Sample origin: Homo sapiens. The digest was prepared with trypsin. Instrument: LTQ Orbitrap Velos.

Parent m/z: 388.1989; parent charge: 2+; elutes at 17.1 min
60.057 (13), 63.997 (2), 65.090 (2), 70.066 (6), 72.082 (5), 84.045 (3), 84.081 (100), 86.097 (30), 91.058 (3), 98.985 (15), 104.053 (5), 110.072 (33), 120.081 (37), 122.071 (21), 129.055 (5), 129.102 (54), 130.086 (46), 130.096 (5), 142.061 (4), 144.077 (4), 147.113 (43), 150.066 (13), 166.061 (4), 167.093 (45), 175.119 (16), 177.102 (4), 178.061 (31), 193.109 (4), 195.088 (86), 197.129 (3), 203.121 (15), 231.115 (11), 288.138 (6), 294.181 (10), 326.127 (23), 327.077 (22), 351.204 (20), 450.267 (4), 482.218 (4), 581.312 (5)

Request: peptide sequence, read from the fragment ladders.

The precursor at m/z 388.1989 with charge 2+ has a neutral mass of 774.383 Da.

y series (read from the C-terminus; start 19.018, water plus a proton):
y1 147.113: +128.095 = K
y2 294.181: +147.068 = F
y3 351.204: +57.023 = G
y4 450.267: +99.063 = V
y5 581.312: +131.045 = M
Between the last y ion and the whole peptide (MH+): 194.08 = tentatively G + H, order unknown

b ions: N-terminus first, starting mass one proton (1.007):
b2 195.088: +194.081 = tentatively G + H, order unknown
b3 326.127: +131.039 = M
b(n) 482.218: +156.091 = tentatively R, or G + V, order unknown
Taking water and the last b ion from MH+ leaves 275.16 = tentatively F + K, order unknown

Reading, N- to C-terminus: (194.081 Da)MVGFK (unresolved stretches are given as masses).

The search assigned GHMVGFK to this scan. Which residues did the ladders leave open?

194.081: GH, 194.080 by calculation
Whole peptide: calculated 774.385 Da, measured 774.383.

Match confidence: very high, 99%
Peak assignments: 84.081 Imm-K-NH3, 195.088 b_2, 129.102 y_1-H2O, 130.086 y_1-NH3, 167.093 a_2, 147.113 y_1, 120.081 Imm-F, 110.072 Imm-H, 326.127 b_3, 351.204 y_3, 203.121 internal-MV-CO, 231.115 internal-MV, 294.181 y_2, 288.138 internal-MVG, 104.053 Imm-M, 581.312 y_5, 72.082 Imm-V, 450.267 y_4, 482.218 b_5